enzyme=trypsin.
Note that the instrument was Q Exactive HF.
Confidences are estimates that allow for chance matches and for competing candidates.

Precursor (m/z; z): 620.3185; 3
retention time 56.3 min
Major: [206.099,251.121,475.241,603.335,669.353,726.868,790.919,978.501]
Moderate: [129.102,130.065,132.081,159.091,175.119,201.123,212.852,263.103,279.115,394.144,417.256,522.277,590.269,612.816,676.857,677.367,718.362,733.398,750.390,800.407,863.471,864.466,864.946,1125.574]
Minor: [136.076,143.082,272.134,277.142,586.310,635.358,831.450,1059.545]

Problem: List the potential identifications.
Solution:
* MFDIHRVEIDWGGRK (99%)

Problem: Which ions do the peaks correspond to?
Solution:
mz,ion
129.102,y1-H2O
159.091,imm. W
251.121,a2
263.103,internal FD
279.115,b2
394.144,b3
417.256,y4
522.277,internal DIHR
586.310,y5-NH3
603.335,y5
676.857,y11 2+
718.362,y6
733.398,y12 2+
790.919,y13 2+
831.450,y7
864.466,y14 2+
1059.545,y9

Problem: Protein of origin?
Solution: Polyribonucleotide nucleotidyltransferase (pnp, A0A1I7NTK7, Hyphomicrobium facile), residues 1 to 15; number of other genes with the same peptide: 1.

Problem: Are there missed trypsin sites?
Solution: Missed sites: 2, after R6 and R14.

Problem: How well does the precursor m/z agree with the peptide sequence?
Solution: With a calculated m/z of 620.3176, the error comes to +1.5 ppm.

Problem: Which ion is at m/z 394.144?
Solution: At m/z 394.144: b3, corresponding to the first 3 residues (MFD), charge 1+.